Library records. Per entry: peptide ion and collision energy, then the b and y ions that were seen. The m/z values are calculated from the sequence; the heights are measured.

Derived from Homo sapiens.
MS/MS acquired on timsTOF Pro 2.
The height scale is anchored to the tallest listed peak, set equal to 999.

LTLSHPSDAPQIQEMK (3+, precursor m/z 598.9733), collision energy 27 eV
437.229 630 y7^2
574.291 873 b11^2
734.348 477 y13^2
759.383 585 b14^2
776.397 378 y6
790.891 837 y14^2
841.414 657 y15^2
873.450 189 y7
922.463 999 b9
1243.599 621 y11

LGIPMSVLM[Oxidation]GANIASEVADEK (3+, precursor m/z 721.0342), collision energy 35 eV
276.155 361 y2
561.288 744 y5
698.391 521 b7
732.356 287 y14^2
777.362 755 y7
848.400 999 y8
939.453 489 y18^2
1015.531 393 b10
1075.527 244 y10
1146.564 468 y11
1200.612 330 b12
1203.585 627 y12

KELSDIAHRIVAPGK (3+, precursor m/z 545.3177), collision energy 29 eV
301.187 460 y3
371.229 417 b3
372.224 395 y4
458.261 733 b4
471.293 345 y5
474.791 295 y9^2
525.788 503 b9^2
531.333 424 y10^2
573.288 208 b5
582.330 489 b10^2
584.377 194 y6
588.846 489 y11^2
631.864 359 b11^2
632.362 999 y12^2
667.383 633 b12^2
686.372 431 b6
688.904 826 y13^2
715.909 237 b13^2
740.478 273 y7
744.420 762 b14^2
753.425 611 y14^2
757.409 72 b7
877.537 295 y8
894.468 230 b8
948.574 180 y9
1061.658 172 y10
1176.685 180 y11
1333.759 352 b12

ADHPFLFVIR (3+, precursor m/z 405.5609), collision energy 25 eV
288.203 999 y2
324.130 860 b3
387.271 472 y3
534.340 759 y4
568.251 518 b5
681.336 426 b6
794.492 823 y6
891.545 389 y7

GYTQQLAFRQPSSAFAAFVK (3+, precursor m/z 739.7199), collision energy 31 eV
232.647 37 y4^2
322.140 86 b3
512.777 423 y10^2
533.277 258 b9^2
535.324 236 y5
578.257 101 b5
597.307 195 b10^2
654.857 344 y12^2
682.392 90 y6
689.349 221 b12^2
691.341 161 b6
728.391 378 y13^2
753.429 198 y7
762.378 123 b7
763.909 999 y14^2
820.451 370 y15^2
840.461 213 y8
841.918 329 b15^2
884.481 266 y16^2
909.446 123 b8
948.510 270 y17^2
999.034 101 y18^2
1024.546 210 y10
1065.548 221 b9
1193.606 97 b10

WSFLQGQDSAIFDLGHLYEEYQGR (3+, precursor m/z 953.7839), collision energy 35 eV
421.187 331 b3
523.262 304 y4
534.271 500 b4
626.291 337 y10^2
662.330 440 b5
682.833 510 y11^2
719.351 320 b6
781.348 244 y6
847.410 282 b7
870.423 331 y14^2
944.411 114 y7
949.458 640 y16^2
958.471 125 b17^2
962.437 233 b8
1006.971 418 y17^2
1057.495 315 y8
1071.000 538 y18^2
1099.511 429 y19^2
1163.540 999 y20^2
1220.082 54 y21^2
1233.590 266 b11
1293.617 250 y22^2
1337.133 532 y23^2
1479.686 277 y12

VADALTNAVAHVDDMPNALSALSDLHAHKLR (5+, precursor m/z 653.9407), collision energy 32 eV
288.203 268 y2
357.177 437 b4
437.772 611 y7^2
470.261 462 b5
538.802 492 y9^2
553.357 388 y4
571.309 194 b6
595.344 353 y10^2
624.394 726 y5
630.862 467 y11^2
674.378 775 y12^2
685.352 50 b7
696.841 552 b14^2
730.920 885 y13^2
756.389 50 b8
761.453 999 y6
762.362 452 b15^2
766.439 209 y14^2
823.460 333 y15^2
855.457 124 b9
867.909 104 b17^2
871.987 60 y16^2
874.537 303 y7
903.428 492 b18^2
989.564 229 y8
1052.534 149 y19^2
1063.553 144 b11
1076.596 209 y9
1170.598 164 y21^2
1260.717 189 y11
1277.648 273 b13
1392.675 323 b14

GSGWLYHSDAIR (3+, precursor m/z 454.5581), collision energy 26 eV
349.683 42 y6^2
359.240 42 y3
431.214 379 y7^2
474.267 171 y4
487.756 524 y8^2
561.299 999 y5
580.796 375 y9^2
609.307 350 y10^2
664.309 279 b6
698.358 820 y6
861.421 558 y7
974.505 142 y8

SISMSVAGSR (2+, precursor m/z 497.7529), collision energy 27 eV
390.210 751 y4
489.278 561 y5
576.310 974 y6
707.350 537 y7
794.383 999 y8

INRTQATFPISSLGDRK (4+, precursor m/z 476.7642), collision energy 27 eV
303.214 249 y2
338.193 345 y6^2
384.235 203 b3
393.217 368 b7^2
475.262 359 y4
485.283 138 b4
486.777 539 y9^2
515.277 281 b9^2
560.311 226 y10^2
588.346 313 y5
613.342 120 b5
675.378 686 y6
684.379 226 b6
762.410 999 y7
785.426 285 b7
875.495 608 y8
932.495 262 b8
972.547 235 y9
1119.616 193 y10

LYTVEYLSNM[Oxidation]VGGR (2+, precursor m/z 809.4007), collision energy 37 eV
277.155 565 b2
378.202 363 b3
606.313 959 b5
649.309 706 y6
736.341 999 y7
769.377 999 b6
849.425 464 y8
882.461 252 b7
969.493 464 b8
1012.488 414 y9
1141.531 676 y10
1230.571 303 b10
1240.599 242 y11
1341.647 303 y12

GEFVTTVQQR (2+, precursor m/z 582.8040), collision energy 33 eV
303.178 190 y2
334.140 326 b3
431.236 580 y3
433.208 297 b4
530.305 258 y4
534.256 158 b5
631.352 999 y5
732.400 945 y6
734.372 315 b7
831.468 727 y7
978.537 179 y8

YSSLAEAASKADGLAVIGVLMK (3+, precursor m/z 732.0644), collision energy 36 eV
251.103 644 b2
338.135 111 b3
391.237 444 y3
451.219 477 b4
522.256 400 b5
547.327 433 y5
626.296 688 b13^2
651.298 566 b6
660.411 455 y6
736.929 644 y15^2
759.480 566 y7
772.447 810 y16^2
830.517 411 y8
836.969 999 y17^2
872.487 744 y18^2
943.601 155 y9
972.545 755 y20^2
1000.622 500 y10
1016.061 311 y21^2
1115.649 522 y11
1186.686 278 y12
1314.781 133 y13

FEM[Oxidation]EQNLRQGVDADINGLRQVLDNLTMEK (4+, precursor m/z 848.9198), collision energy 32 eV
508.244 316 y4
532.745 777 b8^2
553.196 512 b4
596.774 529 b9^2
674.819 999 b11^2
681.255 461 b5
735.371 606 y6
872.475 504 y15^2
908.382 580 b7
929.988 717 y16^2
963.482 248 y8
965.507 572 y17^2
1023.020 563 y18^2
1101.065 77 y20^2
1165.094 572 y21^2
1166.061 367 b20^2